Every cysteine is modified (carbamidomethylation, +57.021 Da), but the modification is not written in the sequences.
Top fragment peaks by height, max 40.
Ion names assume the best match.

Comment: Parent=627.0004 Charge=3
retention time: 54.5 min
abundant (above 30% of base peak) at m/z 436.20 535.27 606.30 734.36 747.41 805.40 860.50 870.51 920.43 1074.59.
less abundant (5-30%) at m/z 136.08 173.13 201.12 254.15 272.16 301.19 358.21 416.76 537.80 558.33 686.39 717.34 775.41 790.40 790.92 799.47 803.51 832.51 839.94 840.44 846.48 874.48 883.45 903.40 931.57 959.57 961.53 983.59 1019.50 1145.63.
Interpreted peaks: y5 = 606.30; y8 = 920.43; y4 = 535.27; y6 = 734.36; b7 = 860.50; y7 = 805.40; b9 = 1074.59; b6 = 747.41; y3 = 436.20; y14 2+ 13C = 840.44; y15 2+ = 883.45; b8 = 959.57; b10 = 1145.63; y14 2+ = 839.94; y13 2+ = 790.40; a2 = 173.13; y6-NH3 = 717.34; imm. Y = 136.08; b2 = 201.12; y9 = 1019.50; a8 = 931.57; b9 2+ = 537.80; y8-NH3 = 903.40
Plausible peptides: {"LSVYRQIVDAQAVCTR": "99%"}
Mods: only the fixed ones
Chemical formula: C80H135N25O25S
Calculated monoisotopic mass: 1877.9782 Da
Share of listed intensity explained: 68%
Protein: Protein PML (PML, P29590)
Position in protein: 116-131
Measured neutral mass: 1877.979 Da
Order taken from the database: Y4-Q6, C14-R16

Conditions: This one is from Homo sapiens. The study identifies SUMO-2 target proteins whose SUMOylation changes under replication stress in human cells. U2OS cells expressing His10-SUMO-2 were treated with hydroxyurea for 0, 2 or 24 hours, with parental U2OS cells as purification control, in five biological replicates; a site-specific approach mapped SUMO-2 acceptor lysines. Digested with trypsin. Tandem mass spectra were obtained by HCD.